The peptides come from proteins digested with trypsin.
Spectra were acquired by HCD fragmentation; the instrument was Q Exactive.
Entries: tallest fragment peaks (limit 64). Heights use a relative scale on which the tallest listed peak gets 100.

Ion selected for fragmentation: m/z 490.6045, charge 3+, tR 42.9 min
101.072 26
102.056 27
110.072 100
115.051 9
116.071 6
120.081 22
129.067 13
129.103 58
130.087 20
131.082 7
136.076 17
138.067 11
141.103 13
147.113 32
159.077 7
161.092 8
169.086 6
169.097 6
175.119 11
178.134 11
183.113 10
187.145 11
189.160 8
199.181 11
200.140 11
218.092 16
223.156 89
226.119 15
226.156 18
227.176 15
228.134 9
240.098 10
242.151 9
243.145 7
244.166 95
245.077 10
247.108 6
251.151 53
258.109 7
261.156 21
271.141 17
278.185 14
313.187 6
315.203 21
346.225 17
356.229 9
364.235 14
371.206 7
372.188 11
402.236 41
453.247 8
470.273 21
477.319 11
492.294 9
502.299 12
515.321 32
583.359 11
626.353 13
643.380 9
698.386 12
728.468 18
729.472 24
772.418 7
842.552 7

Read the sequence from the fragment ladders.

The precursor appears at m/z 490.6045 with charge 3+; its neutral mass is 1468.792 Da.

Start at 19.018 (water plus a proton) and follow the y series from the C-terminus:
y1 147.113: +128.095 = K
y2 244.166: +97.053 = P
y3 315.203: +71.037 = A
y4 402.236: +87.033 = S
y5 515.321: +113.085 = L/I
y6 643.380: +128.059 = Q
y7 772.418: +129.038 = E
From the final y ion to the full peptide (MH+): 697.38 = a gap that this step does not resolve

b ladder from the N-terminus, baseline proton = 1.007:
b? 356.229: +355.222 = a gap that this step does not resolve
b? 470.273: +114.044 = N
b? 583.359: +113.086 = L/I
b? 698.386: +115.027 = D

Combined: [355.222 Da]NLDEQLSAPK. These steps give only the mass of each gap. Leu and Ile weigh the same, so both are written L.

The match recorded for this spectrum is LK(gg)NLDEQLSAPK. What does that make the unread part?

The gap of 355.222 is LK(gg), calculated 355.222.
Peptide mass: 1468.789 Da (calculated).

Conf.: almost certain
Fragment assignments:
y1: 147.113
y2: 244.166
y3: 315.203
y4: 402.236
y5: 515.321
y6: 643.380
y7: 772.418
b2: 356.229
b3: 470.273
b4: 583.359
b5: 698.386
y1-H2O: 129.103
y1-NH3: 130.087
y2-H2O: 226.156
y6-NH3: 626.353
y6-H2O²⁺: 313.187
b3-NH3: 453.247
imm. Q: 101.072
imm. E: 102.056